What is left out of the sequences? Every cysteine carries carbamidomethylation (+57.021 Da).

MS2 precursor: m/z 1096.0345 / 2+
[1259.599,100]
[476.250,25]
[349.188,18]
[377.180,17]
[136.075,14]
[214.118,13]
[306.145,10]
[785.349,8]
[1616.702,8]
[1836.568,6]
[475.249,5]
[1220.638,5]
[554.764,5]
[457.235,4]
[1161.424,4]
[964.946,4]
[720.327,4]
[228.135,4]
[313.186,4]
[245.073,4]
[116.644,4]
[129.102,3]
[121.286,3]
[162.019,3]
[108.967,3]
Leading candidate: AAAYVVDELPAEMENLAAADK (very likely)
Elemental formula: C95H151N23O34S; Calculated mass: 2190.0515 Da; Mass error: +1.4 ppm; Explained intensity: 77%; Bonds covered: 5 of 20; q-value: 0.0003; Taxon: Trypanosoma brucei; Observed mass: 2190.054 Da
Matched peaks: 129.102 = y1-H2O, 136.075 = Imm-Y, 214.118 = b3, 228.135 = internal NL, 306.145 = internal AAY, 349.188 = a4, 377.180 = b4, 457.235 = y5-H2O, 475.249 = y5, 476.250 = b5, 1259.599 = y12

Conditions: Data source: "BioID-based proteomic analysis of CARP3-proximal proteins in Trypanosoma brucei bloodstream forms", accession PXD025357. The sample was taken from Trypanosoma brucei. The sample: material: cells; time: bloodstream form. Digest: trypsin. The instrument used was Q Exactive. Charge deconvolution was applied to those fragments whose charge was readable.